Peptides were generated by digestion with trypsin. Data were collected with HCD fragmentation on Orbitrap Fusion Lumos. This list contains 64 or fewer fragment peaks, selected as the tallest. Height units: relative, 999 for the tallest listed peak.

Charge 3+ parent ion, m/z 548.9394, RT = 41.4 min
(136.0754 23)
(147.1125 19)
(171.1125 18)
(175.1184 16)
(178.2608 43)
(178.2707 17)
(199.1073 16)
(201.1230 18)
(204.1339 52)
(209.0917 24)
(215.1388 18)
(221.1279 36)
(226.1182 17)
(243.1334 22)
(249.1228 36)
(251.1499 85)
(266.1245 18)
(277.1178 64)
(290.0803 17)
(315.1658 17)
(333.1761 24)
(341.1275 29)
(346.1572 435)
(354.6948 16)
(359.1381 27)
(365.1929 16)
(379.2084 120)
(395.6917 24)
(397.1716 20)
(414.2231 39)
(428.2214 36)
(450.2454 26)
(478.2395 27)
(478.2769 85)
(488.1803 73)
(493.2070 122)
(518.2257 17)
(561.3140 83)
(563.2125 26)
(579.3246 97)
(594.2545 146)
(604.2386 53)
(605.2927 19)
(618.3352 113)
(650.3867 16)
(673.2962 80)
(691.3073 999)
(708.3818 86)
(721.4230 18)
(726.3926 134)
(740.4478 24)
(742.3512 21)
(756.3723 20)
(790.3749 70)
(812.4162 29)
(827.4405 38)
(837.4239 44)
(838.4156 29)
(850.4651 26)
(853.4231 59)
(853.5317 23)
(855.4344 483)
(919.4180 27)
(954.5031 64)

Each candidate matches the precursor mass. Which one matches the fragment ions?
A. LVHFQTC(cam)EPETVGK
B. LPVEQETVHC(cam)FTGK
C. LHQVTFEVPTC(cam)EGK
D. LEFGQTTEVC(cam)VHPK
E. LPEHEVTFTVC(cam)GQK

Result: C, LHQVTFEVPTC(cam)EGK. The matched b and y ions number 4 for A, 2 for B, 18 for C, 2 for D and 1 for E.

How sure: secure, 99%
Labelled peaks: [(147.11, "y1"), (204.13, "y2"), (333.18, "y3"), (493.21, "y4"), (594.25, "y5"), (691.31, "y6"), (346.16, "y6(2+)"), (790.37, "y7"), (395.69, "y7(2+)"), (919.42, "y8"), (251.15, "b2"), (379.21, "b3"), (478.28, "b4"), (579.32, "b5"), (726.39, "b6"), (855.43, "b7"), (428.22, "b7(2+)"), (954.50, "b8"), (315.17, "y3-H2O"), (673.30, "y6-H2O"), (561.31, "b5-H2O"), (708.38, "b6-H2O"), (354.69, "b6-H2O(2+)"), (837.42, "b7-H2O"), (838.42, "b7-NH3"), (827.44, "a7"), (171.11, "int(PT-CO)"), (199.11, "int(PT)"), (201.12, "int(VT)"), (221.13, "int(TF-CO)"), (249.12, "int(TF)"), (266.12, "int(HQ)"), (277.12, "int(FE)"), (290.08, "int(C(cam)E)"), (341.13, "int(PTC(cam)-H2O)"), (359.14, "int(PTC(cam))"), (365.19, "int(HQV)"), (488.18, "int(PTC(cam)E)")]